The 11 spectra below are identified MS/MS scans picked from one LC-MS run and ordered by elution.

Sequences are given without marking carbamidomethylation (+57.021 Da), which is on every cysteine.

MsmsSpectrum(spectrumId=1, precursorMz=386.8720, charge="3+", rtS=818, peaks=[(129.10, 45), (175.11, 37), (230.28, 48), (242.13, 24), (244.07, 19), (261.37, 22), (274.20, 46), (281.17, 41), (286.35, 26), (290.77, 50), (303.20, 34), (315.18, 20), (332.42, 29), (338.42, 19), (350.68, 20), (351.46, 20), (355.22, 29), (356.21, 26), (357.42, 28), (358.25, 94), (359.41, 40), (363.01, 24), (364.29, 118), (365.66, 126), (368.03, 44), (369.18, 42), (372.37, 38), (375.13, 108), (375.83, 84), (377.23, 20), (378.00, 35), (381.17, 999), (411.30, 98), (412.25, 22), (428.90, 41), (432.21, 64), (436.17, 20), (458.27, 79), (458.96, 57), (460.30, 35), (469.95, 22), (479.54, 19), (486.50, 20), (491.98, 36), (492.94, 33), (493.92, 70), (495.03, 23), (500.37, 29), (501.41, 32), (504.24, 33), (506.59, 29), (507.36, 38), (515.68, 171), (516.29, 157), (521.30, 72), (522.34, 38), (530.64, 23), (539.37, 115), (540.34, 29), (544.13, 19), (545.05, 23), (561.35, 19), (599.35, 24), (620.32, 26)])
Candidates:
1. KN(+0.98)NYVQHVR: fairly confident, 95%
Modified residues: deamidation on N2 | Monoisotopic mass: 1157.5942 Da | Precursor error: +0.0 ppm
Fragment ions: 175.11 y(1), 274.20 y(2), 358.25 b(3), 365.66 b(6)-H2O++, 375.13 b(6)++, 381.17 parent-H2O+++, 411.30 y(3), 412.25 y(3) iso1, 515.68 y(8)++, 521.30 b(4), 539.37 y(4), 540.34 y(4) iso1, 620.32 b(5)

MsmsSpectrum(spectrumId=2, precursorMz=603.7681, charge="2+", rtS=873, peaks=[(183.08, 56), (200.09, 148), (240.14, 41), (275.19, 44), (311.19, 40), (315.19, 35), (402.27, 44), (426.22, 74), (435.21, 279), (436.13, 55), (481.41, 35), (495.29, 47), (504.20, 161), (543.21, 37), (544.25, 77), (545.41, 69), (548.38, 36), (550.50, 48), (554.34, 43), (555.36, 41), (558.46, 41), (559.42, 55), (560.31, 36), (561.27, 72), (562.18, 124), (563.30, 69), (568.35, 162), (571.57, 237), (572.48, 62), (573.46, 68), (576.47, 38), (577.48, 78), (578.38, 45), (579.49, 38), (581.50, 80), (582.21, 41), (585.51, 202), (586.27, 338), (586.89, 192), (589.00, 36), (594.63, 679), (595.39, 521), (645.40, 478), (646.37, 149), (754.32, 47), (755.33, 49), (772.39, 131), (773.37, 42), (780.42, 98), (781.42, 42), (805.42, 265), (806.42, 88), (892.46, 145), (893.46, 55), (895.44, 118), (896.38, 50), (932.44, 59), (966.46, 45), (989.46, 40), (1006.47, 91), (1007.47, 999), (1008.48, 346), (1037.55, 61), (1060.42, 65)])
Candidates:
1. AQN(+0.98)SCPICQK: confident, 99%
Modified residues: deamidation on N3 | Monoisotopic mass: 1205.5169 Da | Precursor error: +3.9 ppm
Fragment ions: 183.08 b(2)-NH3, 200.09 b(2), 275.19 y(2), 315.19 b(3), 402.27 b(4), 435.21 y(3), 436.13 y(3) iso1, 504.20 y(8)++, 544.25 b(5)-H2O, 548.38 y(4), 562.18 b(5), 568.35 y(9)++, 594.63 parent-H2O++, 645.40 y(5), 646.37 y(5) iso1, 754.32 b(7)-H2O, 755.33 b(7)-NH3, 772.39 b(7), 773.37 b(7) iso1, 805.42 y(6), 806.42 y(6) iso1, 892.46 y(7), 893.46 y(7) iso1, 932.44 b(8), 989.46 y(8)-H2O, 1007.47 y(8), 1008.48 y(8) iso1, 1060.42 b(9)

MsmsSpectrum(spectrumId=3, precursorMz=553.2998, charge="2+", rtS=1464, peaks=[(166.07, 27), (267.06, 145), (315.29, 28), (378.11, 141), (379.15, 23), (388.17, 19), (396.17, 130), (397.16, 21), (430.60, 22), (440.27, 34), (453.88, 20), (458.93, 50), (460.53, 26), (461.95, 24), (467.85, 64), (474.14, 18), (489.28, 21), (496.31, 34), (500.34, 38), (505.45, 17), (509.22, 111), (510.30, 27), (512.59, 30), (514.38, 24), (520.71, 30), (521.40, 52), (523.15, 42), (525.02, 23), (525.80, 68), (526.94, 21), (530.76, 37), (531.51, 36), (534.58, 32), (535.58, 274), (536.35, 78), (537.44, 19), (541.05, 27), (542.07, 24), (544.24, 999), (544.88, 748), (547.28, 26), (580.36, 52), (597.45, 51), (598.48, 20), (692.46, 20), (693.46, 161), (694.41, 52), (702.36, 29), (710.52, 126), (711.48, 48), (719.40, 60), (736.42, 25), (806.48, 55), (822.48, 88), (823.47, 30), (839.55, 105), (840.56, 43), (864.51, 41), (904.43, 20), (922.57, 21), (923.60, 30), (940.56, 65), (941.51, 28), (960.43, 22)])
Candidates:
1. QLKQVIETM(+15.99): confident, 99%
Modified residues: oxidation on M9 | Monoisotopic mass: 1104.5849 Da | Precursor error: +0.1 ppm
Fragment ions: 166.07 y(1), 267.06 y(2), 378.11 y(3)-H2O, 396.17 y(3), 397.16 y(3) iso1, 489.28 y(8)++, 509.22 y(4), 510.30 y(4) iso1, 544.24 parent-H2O++, 580.36 b(5)-NH3, 597.45 b(5), 598.48 b(5) iso1, 692.46 b(6)-H2O, 693.46 b(6)-NH3, 694.41 b(6)-NH3 iso1, 710.52 b(6), 711.48 b(6) iso1, 719.40 y(6)-NH3, 736.42 y(6), 822.48 b(7)-NH3, 823.47 b(7)-NH3 iso1, 839.55 b(7), 840.56 b(7) iso1, 864.51 y(7), 922.57 b(8)-H2O, 923.60 b(8)-NH3, 940.56 b(8), 941.51 b(8) iso1

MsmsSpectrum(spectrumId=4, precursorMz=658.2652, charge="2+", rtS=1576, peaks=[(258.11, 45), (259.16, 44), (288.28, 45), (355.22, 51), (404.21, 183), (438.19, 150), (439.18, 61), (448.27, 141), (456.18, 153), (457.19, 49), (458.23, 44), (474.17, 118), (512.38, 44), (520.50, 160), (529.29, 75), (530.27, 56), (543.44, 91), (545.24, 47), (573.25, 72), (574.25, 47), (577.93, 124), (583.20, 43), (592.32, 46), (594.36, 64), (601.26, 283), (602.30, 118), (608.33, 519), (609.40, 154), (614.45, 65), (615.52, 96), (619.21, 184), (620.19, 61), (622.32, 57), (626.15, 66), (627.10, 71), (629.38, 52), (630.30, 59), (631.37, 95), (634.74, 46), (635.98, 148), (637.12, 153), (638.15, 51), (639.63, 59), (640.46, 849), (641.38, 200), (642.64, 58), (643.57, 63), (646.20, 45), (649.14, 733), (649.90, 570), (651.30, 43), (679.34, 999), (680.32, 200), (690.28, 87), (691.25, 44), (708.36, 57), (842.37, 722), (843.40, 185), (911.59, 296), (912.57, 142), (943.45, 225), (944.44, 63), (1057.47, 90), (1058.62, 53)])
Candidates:
1. CPN(+0.98)TYACCLR: fairly confident, 85%
Modified residues: deamidation on N3 | Monoisotopic mass: 1314.5155 Da | Precursor error: +0.3 ppm
Fragment ions: 258.11 b(2), 288.28 y(2), 355.22 b(3)-H2O, 448.27 y(3), 456.18 b(4)-H2O, 474.17 b(4), 608.33 y(4), 609.40 y(4) iso1, 619.21 b(5)-H2O, 637.12 b(5), 638.15 b(5) iso1, 649.14 parent-H2O++, 679.34 y(5), 680.32 y(5) iso1, 690.28 b(6)-H2O, 708.36 b(6), 842.37 y(6), 843.40 y(6) iso1, 943.45 y(7), 944.44 y(7) iso1

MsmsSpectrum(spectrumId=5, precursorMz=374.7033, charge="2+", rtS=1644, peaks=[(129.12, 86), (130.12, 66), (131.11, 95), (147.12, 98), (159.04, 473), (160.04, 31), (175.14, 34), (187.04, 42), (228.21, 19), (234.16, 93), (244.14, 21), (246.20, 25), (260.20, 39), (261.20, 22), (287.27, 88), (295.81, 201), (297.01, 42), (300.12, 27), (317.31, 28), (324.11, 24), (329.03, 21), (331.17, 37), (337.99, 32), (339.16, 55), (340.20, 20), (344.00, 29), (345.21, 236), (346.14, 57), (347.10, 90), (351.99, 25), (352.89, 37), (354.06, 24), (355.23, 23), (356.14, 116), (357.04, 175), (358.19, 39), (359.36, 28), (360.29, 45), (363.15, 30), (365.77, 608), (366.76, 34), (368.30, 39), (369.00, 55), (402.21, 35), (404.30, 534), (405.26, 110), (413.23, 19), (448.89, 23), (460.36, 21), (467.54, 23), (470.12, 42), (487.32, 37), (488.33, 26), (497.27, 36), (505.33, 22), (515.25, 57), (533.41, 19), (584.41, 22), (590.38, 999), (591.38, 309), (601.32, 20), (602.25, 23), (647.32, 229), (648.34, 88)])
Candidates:
1. TGWGLSK: confident, 99%
Modified residues: none | Monoisotopic mass: 747.3915 Da | Precursor error: +0.7 ppm
Fragment ions: 129.12 y(1)-H2O, 131.11 a(2), 147.12 y(1), 234.16 y(2), 295.81 y(5)++, 345.21 b(3), 347.10 y(3), 365.77 parent-H2O++, 402.21 b(4), 404.30 y(4), 405.26 y(4) iso1, 497.27 b(5)-H2O, 515.25 b(5), 590.38 y(5), 591.38 y(5) iso1, 602.25 b(6), 647.32 y(6), 648.34 y(6) iso1

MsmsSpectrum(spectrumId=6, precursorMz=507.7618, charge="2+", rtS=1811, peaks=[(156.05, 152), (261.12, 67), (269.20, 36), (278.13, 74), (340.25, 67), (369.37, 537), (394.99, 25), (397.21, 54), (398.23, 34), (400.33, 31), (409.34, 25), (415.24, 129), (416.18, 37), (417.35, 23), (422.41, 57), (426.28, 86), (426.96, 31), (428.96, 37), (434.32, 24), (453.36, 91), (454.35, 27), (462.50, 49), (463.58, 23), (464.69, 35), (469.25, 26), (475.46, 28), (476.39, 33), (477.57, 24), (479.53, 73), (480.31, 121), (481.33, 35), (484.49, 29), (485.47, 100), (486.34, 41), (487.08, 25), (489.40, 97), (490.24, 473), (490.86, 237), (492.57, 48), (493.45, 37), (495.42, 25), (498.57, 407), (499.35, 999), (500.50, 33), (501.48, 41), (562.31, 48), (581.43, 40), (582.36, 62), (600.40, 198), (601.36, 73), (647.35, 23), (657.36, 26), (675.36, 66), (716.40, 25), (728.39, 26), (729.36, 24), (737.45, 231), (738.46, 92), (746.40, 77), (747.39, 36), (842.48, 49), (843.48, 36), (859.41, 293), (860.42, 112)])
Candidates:
1. YNHFLAIH: confident, 99%
Modified residues: none | Monoisotopic mass: 1013.5083 Da | Precursor error: +0.7 ppm
Fragment ions: 156.05 y(1), 261.12 b(2)-NH3, 269.20 y(2), 278.13 b(2), 340.25 y(3), 369.37 y(6)++, 397.21 b(3)-H2O, 415.24 b(3), 416.18 b(3) iso1, 426.28 y(7)++, 453.36 y(4), 454.35 y(4) iso1, 498.57 parent-H2O++, 562.31 b(4), 582.36 y(5)-H2O, 600.40 y(5), 601.36 y(5) iso1, 647.35 a(5), 657.36 b(5)-H2O, 675.36 b(5), 728.39 b(6)-H2O, 737.45 y(6), 738.46 y(6) iso1, 746.40 b(6), 747.39 b(6) iso1, 842.48 b(7)-NH3, 859.41 b(7), 860.42 b(7) iso1

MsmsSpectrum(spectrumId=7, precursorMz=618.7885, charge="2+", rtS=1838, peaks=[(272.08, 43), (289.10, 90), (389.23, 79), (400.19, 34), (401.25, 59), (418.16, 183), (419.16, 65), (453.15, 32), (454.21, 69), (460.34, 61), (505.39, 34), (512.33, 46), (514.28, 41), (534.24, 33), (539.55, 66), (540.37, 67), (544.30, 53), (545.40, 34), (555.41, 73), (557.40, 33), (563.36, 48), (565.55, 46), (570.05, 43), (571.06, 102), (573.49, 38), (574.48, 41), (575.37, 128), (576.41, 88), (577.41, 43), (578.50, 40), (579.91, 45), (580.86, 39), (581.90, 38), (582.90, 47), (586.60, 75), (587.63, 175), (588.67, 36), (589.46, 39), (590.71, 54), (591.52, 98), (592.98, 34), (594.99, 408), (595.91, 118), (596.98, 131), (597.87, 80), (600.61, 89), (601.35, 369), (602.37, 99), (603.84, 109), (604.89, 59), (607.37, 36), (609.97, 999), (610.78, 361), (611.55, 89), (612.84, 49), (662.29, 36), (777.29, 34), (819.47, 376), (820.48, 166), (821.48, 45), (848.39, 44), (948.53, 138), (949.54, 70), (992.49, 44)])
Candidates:
1. CQEPFN(+0.98)ALTR: confident, 98%
Modified residues: deamidation on N6 | Monoisotopic mass: 1235.5605 Da | Precursor error: +1.6 ppm
Fragment ions: 272.08 b(2)-NH3, 289.10 b(2), 389.23 y(3), 400.19 b(3)-H2O, 418.16 b(3), 419.16 b(3) iso1, 460.34 y(4), 557.40 y(5)-H2O, 575.37 y(5), 609.97 parent-H2O++, 662.29 b(5), 777.29 b(6), 819.47 y(7), 820.48 y(7) iso1, 848.39 b(7), 948.53 y(8), 949.54 y(8) iso1

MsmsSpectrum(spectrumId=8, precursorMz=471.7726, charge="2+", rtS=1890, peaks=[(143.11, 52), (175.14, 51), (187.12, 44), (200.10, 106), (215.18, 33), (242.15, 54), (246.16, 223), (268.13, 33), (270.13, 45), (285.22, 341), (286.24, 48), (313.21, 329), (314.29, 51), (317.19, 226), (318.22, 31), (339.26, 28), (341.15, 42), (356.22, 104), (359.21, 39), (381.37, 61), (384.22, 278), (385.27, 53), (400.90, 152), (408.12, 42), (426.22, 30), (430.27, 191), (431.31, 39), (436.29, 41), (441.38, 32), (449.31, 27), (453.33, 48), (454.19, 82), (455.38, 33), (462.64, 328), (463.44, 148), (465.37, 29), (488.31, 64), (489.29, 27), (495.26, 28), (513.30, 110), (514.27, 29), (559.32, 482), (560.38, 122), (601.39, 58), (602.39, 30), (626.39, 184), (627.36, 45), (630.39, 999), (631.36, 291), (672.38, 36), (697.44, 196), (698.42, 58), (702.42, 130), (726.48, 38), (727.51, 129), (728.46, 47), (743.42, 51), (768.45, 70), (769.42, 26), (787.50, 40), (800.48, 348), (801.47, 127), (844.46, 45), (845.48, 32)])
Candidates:
1. AAGLAELAAR: confident, 99%
Modified residues: none | Monoisotopic mass: 941.5294 Da | Precursor error: +1.3 ppm
Fragment ions: 143.11 b(2), 175.14 y(1), 200.10 b(3), 246.16 y(2), 285.22 a(4), 313.21 b(4), 317.19 y(3), 356.22 a(5), 384.22 b(5), 385.27 b(5) iso1, 400.90 y(8)++, 430.27 y(4), 431.31 y(4) iso1, 436.29 y(9)++, 462.64 parent-H2O++, 495.26 b(6)-H2O, 513.30 b(6), 514.27 b(6) iso1, 559.32 y(5), 560.38 y(5) iso1, 626.39 b(7), 627.36 b(7) iso1, 630.39 y(6), 631.36 y(6) iso1, 697.44 b(8), 698.42 b(8) iso1, 726.48 y(7)-NH3, 743.42 y(7), 768.45 b(9), 769.42 b(9) iso1, 800.48 y(8), 801.47 y(8) iso1

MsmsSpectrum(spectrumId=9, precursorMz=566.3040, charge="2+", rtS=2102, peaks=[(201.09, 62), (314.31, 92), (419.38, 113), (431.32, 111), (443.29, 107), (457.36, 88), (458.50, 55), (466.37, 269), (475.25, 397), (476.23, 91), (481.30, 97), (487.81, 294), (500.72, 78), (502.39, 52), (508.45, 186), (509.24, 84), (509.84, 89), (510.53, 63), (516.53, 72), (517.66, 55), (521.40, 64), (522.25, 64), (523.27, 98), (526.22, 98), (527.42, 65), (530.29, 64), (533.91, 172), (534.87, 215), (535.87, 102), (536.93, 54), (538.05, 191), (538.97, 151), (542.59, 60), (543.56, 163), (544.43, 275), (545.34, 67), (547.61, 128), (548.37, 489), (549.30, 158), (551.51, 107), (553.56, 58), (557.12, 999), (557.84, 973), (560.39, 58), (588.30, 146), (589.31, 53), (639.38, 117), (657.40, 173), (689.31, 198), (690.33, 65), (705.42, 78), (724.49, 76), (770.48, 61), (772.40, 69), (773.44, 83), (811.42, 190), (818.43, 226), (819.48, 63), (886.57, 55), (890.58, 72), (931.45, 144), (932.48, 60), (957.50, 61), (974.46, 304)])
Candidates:
1. SLLETLN(+0.98)GQR: fairly confident, 95%
Modified residues: deamidation on N7 | Monoisotopic mass: 1130.5932 Da | Precursor error: +0.3 ppm
Fragment ions: 201.09 b(2), 314.31 b(3), 443.29 b(4), 466.37 y(8)++, 475.25 y(4), 476.23 y(4) iso1, 526.22 b(5)-H2O, 544.43 b(5), 545.34 b(5) iso1, 557.12 parent-H2O++, 588.30 y(5), 589.31 y(5) iso1, 639.38 b(6)-H2O, 657.40 b(6), 689.31 y(6), 690.33 y(6) iso1, 772.40 b(7), 811.42 b(8)-H2O, 818.43 y(7), 819.48 y(7) iso1, 931.45 y(8), 932.48 y(8) iso1, 957.50 b(9)

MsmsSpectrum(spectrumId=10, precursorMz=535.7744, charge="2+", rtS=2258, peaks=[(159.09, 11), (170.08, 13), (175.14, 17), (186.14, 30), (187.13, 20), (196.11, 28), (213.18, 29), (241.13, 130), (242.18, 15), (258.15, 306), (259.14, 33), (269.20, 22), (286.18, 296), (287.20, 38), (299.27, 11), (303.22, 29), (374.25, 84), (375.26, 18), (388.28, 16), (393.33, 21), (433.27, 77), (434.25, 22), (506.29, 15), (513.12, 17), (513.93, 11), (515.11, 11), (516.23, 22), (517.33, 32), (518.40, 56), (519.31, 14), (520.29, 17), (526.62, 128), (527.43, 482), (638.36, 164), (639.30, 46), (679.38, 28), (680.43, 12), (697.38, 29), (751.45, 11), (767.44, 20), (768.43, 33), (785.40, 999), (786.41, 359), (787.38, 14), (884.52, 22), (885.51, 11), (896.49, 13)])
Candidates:
1. WVFTYAQR: confident, 99%
Modified residues: none | Monoisotopic mass: 1069.5345 Da | Precursor error: -0.2 ppm
Fragment ions: 175.14 y(1), 258.15 a(2), 286.18 b(2), 303.22 y(2), 374.25 y(3), 375.26 y(3) iso1, 393.33 y(6)++, 433.27 b(3), 434.25 b(3) iso1, 516.23 b(4)-H2O, 517.33 b(4)-NH3, 526.62 parent-H2O++, 638.36 y(5), 639.30 y(5) iso1, 679.38 b(5)-H2O, 680.43 b(5)-H2O iso1, 697.38 b(5), 785.40 y(6), 786.41 y(6) iso1, 884.52 y(7), 885.51 y(7) iso1, 896.49 b(7)

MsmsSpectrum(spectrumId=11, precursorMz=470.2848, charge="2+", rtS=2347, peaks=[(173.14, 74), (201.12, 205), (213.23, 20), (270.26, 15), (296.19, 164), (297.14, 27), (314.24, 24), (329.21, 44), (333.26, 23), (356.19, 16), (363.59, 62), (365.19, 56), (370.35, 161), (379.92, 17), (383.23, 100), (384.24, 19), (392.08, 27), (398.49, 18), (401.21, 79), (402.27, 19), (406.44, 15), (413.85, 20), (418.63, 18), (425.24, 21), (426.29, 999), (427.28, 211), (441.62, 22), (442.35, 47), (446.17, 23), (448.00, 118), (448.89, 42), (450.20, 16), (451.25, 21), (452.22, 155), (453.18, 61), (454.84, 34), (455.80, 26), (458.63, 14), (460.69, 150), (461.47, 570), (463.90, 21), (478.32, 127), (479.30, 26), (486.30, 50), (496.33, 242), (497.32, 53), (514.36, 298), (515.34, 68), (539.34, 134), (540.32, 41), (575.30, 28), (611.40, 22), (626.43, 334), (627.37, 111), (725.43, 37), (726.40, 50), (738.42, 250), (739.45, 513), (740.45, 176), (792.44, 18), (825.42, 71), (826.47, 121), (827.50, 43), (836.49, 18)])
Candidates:
1. LSLSLPGPR: confident, 99%
Modified residues: none | Monoisotopic mass: 938.5549 Da | Precursor error: +0.1 ppm
Fragment ions: 173.14 a(2), 201.12 b(2), 296.19 b(3)-H2O, 314.24 b(3), 329.21 y(3), 370.35 y(7)++, 383.23 b(4)-H2O, 384.24 b(4)-H2O iso1, 401.21 b(4), 402.27 b(4) iso1, 413.85 y(8)++, 426.29 y(4), 427.28 y(4) iso1, 461.47 parent-H2O++, 486.30 a(5), 496.33 b(5)-H2O, 497.32 b(5)-H2O iso1, 514.36 b(5), 515.34 b(5) iso1, 539.34 y(5), 540.32 y(5) iso1, 611.40 b(6), 626.43 y(6), 627.37 y(6) iso1, 739.45 y(7), 740.45 y(7) iso1, 826.47 y(8), 827.50 y(8) iso1

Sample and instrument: Experimental condition: run type: standard; material: synthetic tryptic peptide pool. Peptides were fragmented with CID and the spectra were recorded on Orbitrap Fusion ETD. The fragment scans are low resolution (about ±0.5 m/z). Material: synthetic peptides.